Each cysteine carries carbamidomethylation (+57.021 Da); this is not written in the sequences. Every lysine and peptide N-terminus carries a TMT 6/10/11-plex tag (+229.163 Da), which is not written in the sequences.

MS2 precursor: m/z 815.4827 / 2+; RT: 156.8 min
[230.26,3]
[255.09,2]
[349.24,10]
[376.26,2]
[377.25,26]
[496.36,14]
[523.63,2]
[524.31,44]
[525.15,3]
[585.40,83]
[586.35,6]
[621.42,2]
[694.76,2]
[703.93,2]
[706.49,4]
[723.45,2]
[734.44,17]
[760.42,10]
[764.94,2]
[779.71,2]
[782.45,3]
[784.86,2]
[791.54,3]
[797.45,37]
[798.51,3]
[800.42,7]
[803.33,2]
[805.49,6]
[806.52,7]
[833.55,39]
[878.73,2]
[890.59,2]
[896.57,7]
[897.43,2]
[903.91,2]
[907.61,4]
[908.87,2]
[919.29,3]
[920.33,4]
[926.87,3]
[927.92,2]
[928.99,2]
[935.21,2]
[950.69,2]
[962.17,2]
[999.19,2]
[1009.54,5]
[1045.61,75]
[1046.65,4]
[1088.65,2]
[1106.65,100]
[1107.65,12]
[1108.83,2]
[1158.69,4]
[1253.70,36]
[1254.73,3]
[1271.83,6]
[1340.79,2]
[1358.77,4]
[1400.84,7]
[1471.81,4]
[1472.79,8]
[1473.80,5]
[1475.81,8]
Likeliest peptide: FFPLVPDLLSPR (prob. 99%)
Modified residues: only the fixed ones
Elemental formula: C77[13C]4H125N16[15N]O18
Precursor mass error: +0.9 ppm
Explained intensity: 83%
Cleavages seen: 9 of 11
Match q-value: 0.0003
Organism: Homo sapiens
Order not shown by the fragments: P6-D7, P11-R12
Fragment ions:
mz,ion
585.40,y5
797.45,y7
896.57,y8
1009.54,y9
1106.65,y10
1253.70,y11
377.25,b1
524.31,b2
621.42,b3
734.44,b4
833.55,b5
1045.61,b7
1158.69,b8
1271.83,b9
1358.77,b10
1088.65,y10-H2O
1340.79,b10-H2O
349.24,a1
496.36,a2
706.49,a4
805.49,a5
806.52,p-H2O^2+
525.15,b2 iso1
586.35,y5 iso1
798.51,y7 iso1
897.43,y8 iso1
1046.65,b7 iso1
1107.65,y10 iso1
1254.73,y11 iso1

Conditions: Material from Homo sapiens was analysed. Sample details: fraction: 17. The enzyme used for digestion was trypsin. Instrument: Orbitrap Fusion Lumos; fragmentation: CID. The fragment scans are low resolution (about ±0.5 m/z).